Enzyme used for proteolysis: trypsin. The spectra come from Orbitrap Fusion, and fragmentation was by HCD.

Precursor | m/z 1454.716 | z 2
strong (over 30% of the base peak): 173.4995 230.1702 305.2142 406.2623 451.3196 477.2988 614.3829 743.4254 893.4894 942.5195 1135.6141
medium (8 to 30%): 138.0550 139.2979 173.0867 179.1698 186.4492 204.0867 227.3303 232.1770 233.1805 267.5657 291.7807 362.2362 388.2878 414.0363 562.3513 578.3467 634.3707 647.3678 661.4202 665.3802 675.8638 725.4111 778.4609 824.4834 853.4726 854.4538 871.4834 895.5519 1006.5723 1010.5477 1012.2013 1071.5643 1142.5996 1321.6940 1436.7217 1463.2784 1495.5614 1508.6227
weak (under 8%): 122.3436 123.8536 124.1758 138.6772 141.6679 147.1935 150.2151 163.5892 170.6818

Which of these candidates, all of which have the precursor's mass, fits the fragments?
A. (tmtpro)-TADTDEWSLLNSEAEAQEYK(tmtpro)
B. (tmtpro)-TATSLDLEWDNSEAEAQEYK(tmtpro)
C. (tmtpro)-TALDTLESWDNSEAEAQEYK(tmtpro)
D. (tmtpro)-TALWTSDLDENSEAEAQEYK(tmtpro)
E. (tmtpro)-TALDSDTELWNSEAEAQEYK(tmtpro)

Option B, (tmtpro)-TATSLDLEWDNSEAEAQEYK(tmtpro).

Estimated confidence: 99%
Labelled peaks: {"whole tag": 305.2142, "b1": 406.2623, "y1": 451.3196, "b2": 477.2988, "b3": 578.3467, "y2": 614.3829, "b4-H2O": 647.3678, "b4": 665.3802, "y3-H2O": 725.4111, "y3": 743.4254, "b5": 778.4609, "y4-H2O": 853.4726, "y4-NH3": 854.4538, "y4": 871.4834, "b6": 893.4894, "y5": 942.5195, "b7": 1006.5723, "y6": 1071.5643, "b8": 1135.6141, "y7": 1142.5996, "b9": 1321.6940, "b10": 1436.7217}